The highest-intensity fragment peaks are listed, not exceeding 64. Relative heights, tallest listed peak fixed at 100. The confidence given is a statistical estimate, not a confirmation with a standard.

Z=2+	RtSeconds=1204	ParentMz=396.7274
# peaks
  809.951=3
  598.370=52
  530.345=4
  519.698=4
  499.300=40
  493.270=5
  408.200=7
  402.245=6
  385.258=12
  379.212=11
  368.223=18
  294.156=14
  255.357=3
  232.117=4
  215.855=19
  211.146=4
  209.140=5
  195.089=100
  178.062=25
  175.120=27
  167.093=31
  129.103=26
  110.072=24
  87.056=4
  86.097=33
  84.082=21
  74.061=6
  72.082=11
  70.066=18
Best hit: GHVNPLR, confident
Mods: none; Formula: C34H57N13O9; Calculated mass: 791.4402 Da; Mass error: +0.0 ppm; Share of listed intensity explained: 74%; Cleavages seen: 5 of 6; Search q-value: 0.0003; Protein match: 40S ribosomal protein S26 (PF3D7_0217800, O96258)
What each peak is: 70.066 -> imm(P) | 72.082 -> imm(V) | 86.097 -> imm(L/I) | 87.056 -> imm(N) | 110.072 -> imm(H) | 167.093 -> a2 | 175.120 -> y1 | 195.089 -> b2 | 211.146 -> int(PL) | 294.156 -> b3 | 368.223 -> y6²⁺ | 385.258 -> y3 | 408.200 -> b4 | 499.300 -> y4 | 598.370 -> y5

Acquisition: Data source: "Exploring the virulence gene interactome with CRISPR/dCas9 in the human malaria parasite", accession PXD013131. The sample was obtained from Plasmodium falciparum 3D7. Formaldehyde cross-linked ring-stage parasites, nuclear chromatin sonicated, anti-HA immunoprecipitation of dCas9-3HA, on-bead trypsin/LysC digestion, C18 StageTip desalting; nanoLC-MS/MS data-dependent label-free on Q Exactive HF-X. Conditions of this sample: strain: 3D7. enzyme=trypsin. Precursors were fragmented using HCD; instrument: Q Exactive HF-X.